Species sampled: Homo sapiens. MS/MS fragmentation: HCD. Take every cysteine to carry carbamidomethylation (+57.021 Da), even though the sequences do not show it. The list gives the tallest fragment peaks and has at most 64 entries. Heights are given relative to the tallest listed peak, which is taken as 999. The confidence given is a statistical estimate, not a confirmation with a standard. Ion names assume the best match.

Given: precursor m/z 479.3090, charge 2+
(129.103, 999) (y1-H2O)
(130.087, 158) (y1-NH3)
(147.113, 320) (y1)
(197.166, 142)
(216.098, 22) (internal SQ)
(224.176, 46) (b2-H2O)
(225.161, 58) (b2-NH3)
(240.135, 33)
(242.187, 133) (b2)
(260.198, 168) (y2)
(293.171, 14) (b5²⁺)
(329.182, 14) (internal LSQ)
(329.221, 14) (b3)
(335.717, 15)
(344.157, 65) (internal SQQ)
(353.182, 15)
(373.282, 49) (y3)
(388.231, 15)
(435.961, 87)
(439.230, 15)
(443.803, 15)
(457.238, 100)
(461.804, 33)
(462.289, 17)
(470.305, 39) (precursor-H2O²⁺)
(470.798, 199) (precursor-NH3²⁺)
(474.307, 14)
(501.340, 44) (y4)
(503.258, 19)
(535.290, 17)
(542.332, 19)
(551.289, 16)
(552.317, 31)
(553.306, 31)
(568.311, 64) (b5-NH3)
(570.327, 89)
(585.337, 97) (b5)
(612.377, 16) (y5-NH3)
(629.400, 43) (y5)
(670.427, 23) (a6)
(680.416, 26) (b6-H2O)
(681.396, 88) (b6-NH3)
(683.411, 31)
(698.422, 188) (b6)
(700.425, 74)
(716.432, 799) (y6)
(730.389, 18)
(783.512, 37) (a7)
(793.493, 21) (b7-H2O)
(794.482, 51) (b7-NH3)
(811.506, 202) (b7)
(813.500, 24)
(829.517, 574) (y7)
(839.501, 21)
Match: KLSQQILK
ID confidence: almost certain
Could also be: none
Modified residues: none | Matched intensity: 84% | Cleavages seen: 7 of 7 | Observed mass: 956.603 Da